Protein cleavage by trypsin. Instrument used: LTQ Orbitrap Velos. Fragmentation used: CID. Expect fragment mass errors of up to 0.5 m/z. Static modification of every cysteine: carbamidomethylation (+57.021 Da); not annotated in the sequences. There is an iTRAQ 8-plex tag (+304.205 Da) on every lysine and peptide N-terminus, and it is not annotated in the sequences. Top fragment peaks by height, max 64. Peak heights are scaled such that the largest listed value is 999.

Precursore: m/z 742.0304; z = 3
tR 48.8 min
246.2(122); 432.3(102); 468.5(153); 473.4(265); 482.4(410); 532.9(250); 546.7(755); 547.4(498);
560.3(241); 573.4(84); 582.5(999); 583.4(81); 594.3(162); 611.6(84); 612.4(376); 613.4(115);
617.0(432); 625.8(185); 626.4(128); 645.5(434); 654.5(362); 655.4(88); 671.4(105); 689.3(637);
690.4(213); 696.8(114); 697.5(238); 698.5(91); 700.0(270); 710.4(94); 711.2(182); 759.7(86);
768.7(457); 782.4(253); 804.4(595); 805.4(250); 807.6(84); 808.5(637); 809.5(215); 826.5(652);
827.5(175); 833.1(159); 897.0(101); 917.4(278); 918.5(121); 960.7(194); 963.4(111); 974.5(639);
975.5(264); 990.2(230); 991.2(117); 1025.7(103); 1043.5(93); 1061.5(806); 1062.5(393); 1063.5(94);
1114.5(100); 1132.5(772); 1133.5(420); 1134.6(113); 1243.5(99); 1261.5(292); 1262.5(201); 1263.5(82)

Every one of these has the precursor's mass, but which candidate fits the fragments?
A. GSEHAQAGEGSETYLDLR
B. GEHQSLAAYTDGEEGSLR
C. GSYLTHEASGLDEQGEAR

Final answer: C, GSYLTHEASGLDEQGEAR. Count the b and y ions that match: 2 for A, 7 for B and 25 for C.

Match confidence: near certain
Fragment matches: 246.2 y2 | 432.3 y4 | 482.4 b6++ | 546.7 b7++ | 560.3 y5 | 582.5 b8++ | 594.3 b3-H2O | 612.4 b3 | 613.4 b3 M+1 | 617.0 b9-H2O++ | 625.8 b9++ | 645.5 b10-H2O++ | 654.5 b10++ | 689.3 y6 | 690.4 y6 M+1 | 700.0 y13++ | 711.2 b11++ | 768.7 b12++ | 804.4 y7 | 805.4 y7 M+1 | 808.5 b5-H2O | 809.5 b5-H2O M+1 | 826.5 b5 | 827.5 b5 M+1 | 833.1 b13++ | 897.0 b14++ | 917.4 y8 | 918.5 y8 M+1 | 963.4 b6 | 974.5 y9 | 975.5 y9 M+1 | 990.2 b16++ | 1025.7 b17++ | 1043.5 y10-H2O | 1061.5 y10 | 1062.5 y10 M+1 | 1114.5 y11-H2O | 1132.5 y11 | 1133.5 y11 M+1 | 1261.5 y12 | 1262.5 y12 M+1